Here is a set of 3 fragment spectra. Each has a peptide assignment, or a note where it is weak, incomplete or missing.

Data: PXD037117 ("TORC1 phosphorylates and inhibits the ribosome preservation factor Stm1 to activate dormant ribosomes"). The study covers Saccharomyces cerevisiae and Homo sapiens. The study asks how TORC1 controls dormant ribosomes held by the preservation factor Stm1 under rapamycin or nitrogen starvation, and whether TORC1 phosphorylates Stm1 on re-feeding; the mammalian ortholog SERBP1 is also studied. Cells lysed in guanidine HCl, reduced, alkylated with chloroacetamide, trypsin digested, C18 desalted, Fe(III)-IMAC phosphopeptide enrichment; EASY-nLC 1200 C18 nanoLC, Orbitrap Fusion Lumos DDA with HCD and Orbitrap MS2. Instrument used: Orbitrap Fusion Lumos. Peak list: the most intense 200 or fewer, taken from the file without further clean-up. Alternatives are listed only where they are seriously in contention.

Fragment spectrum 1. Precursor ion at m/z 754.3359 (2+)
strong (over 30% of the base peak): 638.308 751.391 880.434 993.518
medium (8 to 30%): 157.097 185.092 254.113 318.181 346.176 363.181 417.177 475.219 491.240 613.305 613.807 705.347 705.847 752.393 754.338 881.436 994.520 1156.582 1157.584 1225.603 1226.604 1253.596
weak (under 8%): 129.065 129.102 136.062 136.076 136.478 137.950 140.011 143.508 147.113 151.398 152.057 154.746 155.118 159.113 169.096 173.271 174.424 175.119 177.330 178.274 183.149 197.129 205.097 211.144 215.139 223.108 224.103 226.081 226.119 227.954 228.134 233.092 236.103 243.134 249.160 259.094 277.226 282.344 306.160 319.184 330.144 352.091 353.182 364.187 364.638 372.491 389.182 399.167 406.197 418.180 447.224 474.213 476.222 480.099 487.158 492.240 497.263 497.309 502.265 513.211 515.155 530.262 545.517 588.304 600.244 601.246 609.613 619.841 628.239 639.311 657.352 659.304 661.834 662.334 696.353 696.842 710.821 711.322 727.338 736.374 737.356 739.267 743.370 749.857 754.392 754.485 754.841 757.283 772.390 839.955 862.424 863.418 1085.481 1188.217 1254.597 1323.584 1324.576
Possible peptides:
1) SPS[Phospho]YIELFQGMR	very strong, 99%
Modified residues: phosphorylation on S3
Neutral mass: 1506.657 Da
Marked peaks:
136.076: Imm-Y
157.097: a2
175.119: y1
185.092: b2
215.139: IE-CO internal
243.134: IE internal
254.113: b3-H3PO4
306.160: y2
352.091: b3
363.181: y3
364.187: y3 isotope
406.197: YIE internal
417.177: b4-H3PO4
418.180: b4-H3PO4 isotope
474.213: y4-NH3
487.158: a4
491.240: y4
492.240: y4 isotope
497.263: y8^2
515.155: b4
530.262: b5-H3PO4
600.244: a5
601.246: a5 isotope
613.305: y10-H3PO4^2
613.807: y10-H3PO4^2 isotope
628.239: b5
638.308: y5
639.311: y5 isotope
659.304: b6-H3PO4
661.834: y11-H3PO4^2
662.334: y11-H3PO4^2 isotope
705.347: p-H3PO4^2
705.847: p-H3PO4^2 isotope
710.821: y11^2
711.322: y11^2 isotope
739.267: b6-H2O
751.391: y6
752.393: y6 isotope
754.338: p^2
754.841: p^2 isotope
757.283: b6
772.390: b7-H3PO4
862.424: y7-H2O
880.434: y7
881.436: y7 isotope
993.518: y8
994.520: y8 isotope
1156.582: y9
1157.584: y9 isotope
1225.603: y10-H3PO4
1226.604: y10-H3PO4 isotope
1323.584: y10
1324.576: y10 isotope

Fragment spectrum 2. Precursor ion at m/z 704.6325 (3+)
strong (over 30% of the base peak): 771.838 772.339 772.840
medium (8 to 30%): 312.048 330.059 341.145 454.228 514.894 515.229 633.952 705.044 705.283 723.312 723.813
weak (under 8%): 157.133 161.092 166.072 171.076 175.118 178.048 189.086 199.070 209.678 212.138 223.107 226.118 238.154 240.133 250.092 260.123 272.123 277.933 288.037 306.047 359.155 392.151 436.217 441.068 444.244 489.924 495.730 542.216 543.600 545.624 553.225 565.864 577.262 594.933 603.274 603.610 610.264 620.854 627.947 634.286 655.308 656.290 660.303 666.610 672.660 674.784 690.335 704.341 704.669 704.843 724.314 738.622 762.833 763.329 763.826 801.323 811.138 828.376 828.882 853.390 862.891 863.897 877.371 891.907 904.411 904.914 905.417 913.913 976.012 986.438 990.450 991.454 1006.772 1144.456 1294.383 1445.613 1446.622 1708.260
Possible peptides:
1) STTS[Phospho]LPPENDHYYQHSR	strong, 95%
Modified residues: phosphorylation on S4
Neutral mass: 2110.876 Da
Marked peaks:
161.092: a2
171.076: b2-H2O
175.118: y1
189.086: b2
272.123: b3-H2O
341.145: PEN internal
359.155: b4-H3PO4
495.730: y7^2
553.225: PPEND internal
610.264: y9^2
674.784: y10^2
690.335: y5
723.312: y11^2
723.813: y11^2 isotope
724.314: y11^2 2nd isotope
762.833: y12-H2O^2
763.329: y12-NH3^2
763.826: y12-NH3^2 isotope
771.838: y12^2
772.339: y12^2 isotope
772.840: y12^2 2nd isotope
828.376: y13^2
828.882: y13^2 isotope
853.390: y6
862.891: y14-H3PO4^2
990.450: y7
991.454: y7 isotope
1445.613: y11
1446.622: y11 isotope

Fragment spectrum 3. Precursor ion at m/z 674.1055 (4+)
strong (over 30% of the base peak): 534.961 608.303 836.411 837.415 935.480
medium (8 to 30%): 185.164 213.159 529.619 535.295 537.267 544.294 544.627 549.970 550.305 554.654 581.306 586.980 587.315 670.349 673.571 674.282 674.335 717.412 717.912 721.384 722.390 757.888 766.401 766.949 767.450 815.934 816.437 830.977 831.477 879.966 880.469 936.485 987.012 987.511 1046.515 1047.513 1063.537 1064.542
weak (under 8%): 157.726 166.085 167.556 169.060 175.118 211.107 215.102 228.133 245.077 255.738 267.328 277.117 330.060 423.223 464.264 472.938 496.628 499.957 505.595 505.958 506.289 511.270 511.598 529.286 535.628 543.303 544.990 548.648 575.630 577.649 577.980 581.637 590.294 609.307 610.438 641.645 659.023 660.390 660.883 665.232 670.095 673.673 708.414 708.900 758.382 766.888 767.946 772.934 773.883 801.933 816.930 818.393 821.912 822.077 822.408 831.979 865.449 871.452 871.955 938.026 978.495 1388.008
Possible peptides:
1) VLLKRPAQKS[Phospho]SENVQVDLANFEK	weak, 60%
2) VLLKRPAQKSS[Phospho]ENVQVDLANFEK	weak, 40%
Neutral mass: 2692.393 Da
Marked peaks, taking the likeliest candidate:
185.164: a2
213.159: b2
215.102: VD internal
228.133: VQ internal
277.117: FE internal
423.223: y3
511.270: b13^3
511.598: b13^3 isotope
537.267: y4
544.294: b14^3
544.627: b14^3 isotope
586.980: b15^3
587.315: b15^3 isotope
590.294: y5-H2O
608.303: y5
609.307: y5 isotope
610.438: b5
660.390: b12-H3PO4^2
660.883: b12-H3PO4^2 isotope
717.412: b13-H3PO4^2
717.912: b13-H3PO4^2 isotope
721.384: y6
722.390: y6 isotope
757.888: b13-NH3^2
758.382: b13-NH3^2 isotope
766.401: b13^2
766.949: b14-H3PO4^2
767.450: b14-H3PO4^2 isotope
767.946: b14-H3PO4^2 2nd isotope
815.934: b14^2
816.437: b14^2 isotope
816.930: b14^2 2nd isotope
830.977: b15-H3PO4^2
831.477: b15-H3PO4^2 isotope
831.979: b15-H3PO4^2 2nd isotope
836.411: y7
837.415: y7 isotope
865.449: y22^3
871.452: b15-NH3^2
871.955: b15-NH3^2 isotope
879.966: b15^2
880.469: b15^2 isotope
935.480: y8
936.485: y8 isotope
938.026: b17-H3PO4^2
978.495: b17-NH3^2
987.012: b17^2
987.511: b17^2 isotope
1046.515: y9-NH3
1047.513: y9-NH3 isotope
1063.537: y9
1064.542: y9 isotope